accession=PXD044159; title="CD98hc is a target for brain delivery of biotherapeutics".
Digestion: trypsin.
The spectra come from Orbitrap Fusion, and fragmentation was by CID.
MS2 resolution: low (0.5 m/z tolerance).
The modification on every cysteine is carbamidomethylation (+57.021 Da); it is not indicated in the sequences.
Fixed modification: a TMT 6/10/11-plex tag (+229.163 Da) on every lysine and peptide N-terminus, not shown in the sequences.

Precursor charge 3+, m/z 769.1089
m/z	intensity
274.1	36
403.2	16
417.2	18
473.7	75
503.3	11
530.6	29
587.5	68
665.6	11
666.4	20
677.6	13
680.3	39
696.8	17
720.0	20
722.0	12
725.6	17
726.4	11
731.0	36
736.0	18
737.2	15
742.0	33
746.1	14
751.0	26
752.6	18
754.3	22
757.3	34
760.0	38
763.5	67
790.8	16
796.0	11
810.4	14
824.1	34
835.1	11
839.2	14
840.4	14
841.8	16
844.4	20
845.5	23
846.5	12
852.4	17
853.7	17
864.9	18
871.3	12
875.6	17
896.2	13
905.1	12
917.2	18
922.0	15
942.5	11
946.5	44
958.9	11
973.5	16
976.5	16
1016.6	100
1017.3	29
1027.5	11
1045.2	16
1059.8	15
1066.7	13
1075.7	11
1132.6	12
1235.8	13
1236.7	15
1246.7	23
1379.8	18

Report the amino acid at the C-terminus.
Arginine, i.e. R.

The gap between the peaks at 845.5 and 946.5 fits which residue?
The difference is 101.0, which corresponds to threonine (T), residue mass 101.0.

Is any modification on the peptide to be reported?
None to report.

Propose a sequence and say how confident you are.
KFVLINWTGEGVNDVR [99%]

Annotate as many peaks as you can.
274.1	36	y2
403.2	16	?
417.2	18	?
473.7	75	y9(2+)
503.3	11	y4
530.6	29	b5(2+)
587.5	68	b1 or b6(2+)
665.6	11	?
666.4	20	?
677.6	13	?
680.3	39	y12(2+)
696.8	17	?
720.0	20	?
722.0	12	b8-H2O(2+)
725.6	17	?
726.4	11	?
731.0	36	b8(2+)
736.0	18	?
737.2	15	?
742.0	33	?
746.1	14	?
751.0	26	?
752.6	18	?
754.3	22	?
757.3	34	?
760.0	38	b9(2+)
763.5	67	precursor-H2O(3+)
790.8	16	?
796.0	11	?
810.4	14	?
824.1	34	b10(2+)
835.1	11	?
839.2	14	?
840.4	14	?
841.8	16	?
844.4	20	?
845.5	23	y8
846.5	12	y8 iso1
852.4	17	b11(2+)
853.7	17	?
864.9	18	?
871.3	12	?
875.6	17	?
896.2	13	?
905.1	12	?
917.2	18	?
922.0	15	?
942.5	11	?
946.5	44	y9
958.9	11	?
973.5	16	?
976.5	16	?
1016.6	100	b14(2+)
1017.3	29	?
1027.5	11	?
1045.2	16	?
1059.8	15	b5
1066.7	13	?
1075.7	11	?
1132.6	12	y10
1235.8	13	?
1236.7	15	?
1246.7	23	y11
1379.8	18	?

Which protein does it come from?
Drebrin-like protein (DBNL, Q9UJU6), residues 78 to 93.

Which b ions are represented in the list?
b5, b8, b9, b10, b11 and b14.

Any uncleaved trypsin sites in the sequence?
The number of missed sites is 1: after K1.

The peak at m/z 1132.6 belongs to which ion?
It is y10 at m/z 1132.6: the last 10 residues (WTGEGVNDVR), charge 1+.